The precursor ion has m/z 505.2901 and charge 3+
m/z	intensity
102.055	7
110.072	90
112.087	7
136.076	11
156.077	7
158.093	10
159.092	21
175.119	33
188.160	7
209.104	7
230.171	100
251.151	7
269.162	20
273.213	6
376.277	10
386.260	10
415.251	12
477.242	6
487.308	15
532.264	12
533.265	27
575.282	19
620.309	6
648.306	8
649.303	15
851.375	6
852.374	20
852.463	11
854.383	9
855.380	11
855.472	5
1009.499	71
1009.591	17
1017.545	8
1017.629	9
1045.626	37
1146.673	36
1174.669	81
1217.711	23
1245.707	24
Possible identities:
- [TMT6plex]-GQC[Carbamidomethyl]IK[TMT6plex]EAHL: confident
Modified residues: a TMT 6/10/11-plex tag on the N-terminus, carbamidomethylation on C3 and a TMT 6/10/11-plex tag on K5
Chemical formula: C60[13C]8H114N16[15N]2O18S
Calculated mass: 1512.8488 Da
Precursor mass error: -0.2 ppm
Intensity explained: 55%
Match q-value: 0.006
Protein's organism: Homo sapiens
Neutral mass: 1512.848 Da
Peptide ends: one end was not made by the enzyme
Residues whose order the peaks leave open: G1-Q2, I4-K5, H8-L9
Annotated peaks:
102.055 → immonium E
110.072 → immonium H
230.171 → intact tag
251.151 → y2-H2O+
269.162 → y2+
415.251 → b2+
575.282 → b3+
1017.629 → a5+
1045.626 → b5+
1146.673 → a6+
1174.669 → b6+
1217.711 → a7+
1245.707 → b7+

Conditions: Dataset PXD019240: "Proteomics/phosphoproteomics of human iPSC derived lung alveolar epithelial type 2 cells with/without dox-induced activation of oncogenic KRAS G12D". The sample originates from Homo sapiens. Recorded for this sample: strain: iPSC line with NKX2-1 GFP and SFTPC tdTomato reporters; material: iPSC-derived alveolar epithelial type 2 cells; genotype: doxycycline-inducible KRAS G12D in AAVS1; extract: whole proteome; tmt mix: doxycycline vs vehicle. The protease used was trypsin. Acquisition instrument: Q Exactive HF-X. Fragments with a clear isotope pattern were recalculated as singly charged ions.